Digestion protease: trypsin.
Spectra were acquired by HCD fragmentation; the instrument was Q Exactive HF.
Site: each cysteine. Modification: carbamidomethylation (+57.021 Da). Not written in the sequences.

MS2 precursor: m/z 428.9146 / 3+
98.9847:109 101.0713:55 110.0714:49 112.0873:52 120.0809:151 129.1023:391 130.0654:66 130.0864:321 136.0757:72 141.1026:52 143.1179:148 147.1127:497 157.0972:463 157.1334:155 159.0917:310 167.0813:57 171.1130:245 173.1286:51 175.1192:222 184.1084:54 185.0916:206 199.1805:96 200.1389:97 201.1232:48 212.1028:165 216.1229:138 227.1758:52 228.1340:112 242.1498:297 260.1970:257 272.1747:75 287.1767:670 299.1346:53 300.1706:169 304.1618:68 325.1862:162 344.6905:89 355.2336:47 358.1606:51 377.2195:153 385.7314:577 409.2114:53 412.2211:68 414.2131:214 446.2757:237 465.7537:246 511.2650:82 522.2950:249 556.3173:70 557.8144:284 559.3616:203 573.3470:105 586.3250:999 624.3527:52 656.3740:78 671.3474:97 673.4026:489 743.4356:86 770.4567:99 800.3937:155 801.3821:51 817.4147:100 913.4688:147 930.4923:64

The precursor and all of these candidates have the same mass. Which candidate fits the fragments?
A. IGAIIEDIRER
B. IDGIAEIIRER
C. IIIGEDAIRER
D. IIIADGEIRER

A, that is, IGAIIEDIRER.

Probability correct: 0.99
Fragment annotation: 586.33 [y10²⁺] | 287.18 [y4²⁺] | 242.15 [b3] | 557.81 [y9²⁺] | 522.30 [y8²⁺] | 465.75 [y7²⁺] | 171.11 [b2] | 175.12 [y1] | 800.39 [y6-NH3] | 143.12 [a2] | 913.47 [y7-NH3] | 573.35 [y4] | 817.41 [y6] | 671.35 [y5-NH3] | 344.69 [y5²⁺] | 556.32 [y4-NH3] | 304.16 [y2] | 930.49 [y7] | 409.21 [y6²⁺] | 112.09 [Imm-R-NH3] | 358.16 [IED internal] | 355.23 [b4]